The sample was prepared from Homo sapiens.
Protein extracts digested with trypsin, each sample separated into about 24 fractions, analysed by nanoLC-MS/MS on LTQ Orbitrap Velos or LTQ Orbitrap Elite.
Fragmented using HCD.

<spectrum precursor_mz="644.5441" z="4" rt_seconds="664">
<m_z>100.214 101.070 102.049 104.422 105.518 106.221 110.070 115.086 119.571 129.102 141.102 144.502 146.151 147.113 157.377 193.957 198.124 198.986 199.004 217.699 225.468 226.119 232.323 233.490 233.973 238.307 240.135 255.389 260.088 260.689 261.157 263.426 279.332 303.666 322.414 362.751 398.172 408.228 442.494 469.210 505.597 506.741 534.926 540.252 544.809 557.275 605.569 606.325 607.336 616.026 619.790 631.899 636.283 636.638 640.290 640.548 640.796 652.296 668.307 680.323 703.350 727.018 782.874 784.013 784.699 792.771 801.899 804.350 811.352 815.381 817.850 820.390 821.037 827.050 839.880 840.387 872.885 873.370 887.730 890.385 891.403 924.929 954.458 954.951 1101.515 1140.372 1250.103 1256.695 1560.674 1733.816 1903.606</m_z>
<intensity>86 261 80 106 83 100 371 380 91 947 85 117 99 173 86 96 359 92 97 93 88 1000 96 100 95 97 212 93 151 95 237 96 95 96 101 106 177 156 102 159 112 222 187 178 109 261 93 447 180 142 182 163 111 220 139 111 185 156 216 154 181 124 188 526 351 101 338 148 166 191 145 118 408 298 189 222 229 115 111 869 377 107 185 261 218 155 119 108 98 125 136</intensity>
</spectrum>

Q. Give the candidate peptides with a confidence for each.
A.
#1 PQGDAAQKTDTSHHDQDHPTFNK: confident, 99%

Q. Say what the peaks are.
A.
m/z 101.07: Imm-Q
m/z 110.07: Imm-H
m/z 129.10: y1-18
m/z 147.11: y1
m/z 198.12: a2
m/z 226.12: b2
m/z 261.16: y2
m/z 303.67: y5^2
m/z 398.17: b4
m/z 408.23: y3
m/z 469.21: b5
m/z 506.74: b10^2
m/z 540.25: b6
m/z 557.28: b11^2
m/z 606.33: y5
m/z 619.79: y10^2
m/z 636.64: y16^3
m/z 640.29: p-17^4
m/z 668.31: b7
m/z 784.01: y21^3
m/z 839.88: y14^2
m/z 840.39: y7-18
m/z 890.39: y15^2
m/z 954.46: y16^2
m/z 954.95: y16^2 isotope
m/z 1101.52: y9

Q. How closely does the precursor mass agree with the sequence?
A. Theoretical m/z 644.5444; mass error -0.4 ppm.

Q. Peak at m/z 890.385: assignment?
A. The peak at m/z 890.385 is the ion y15^2, which here means the last 15 residues (TDTSHHDQDHPTFNK), charge 2+.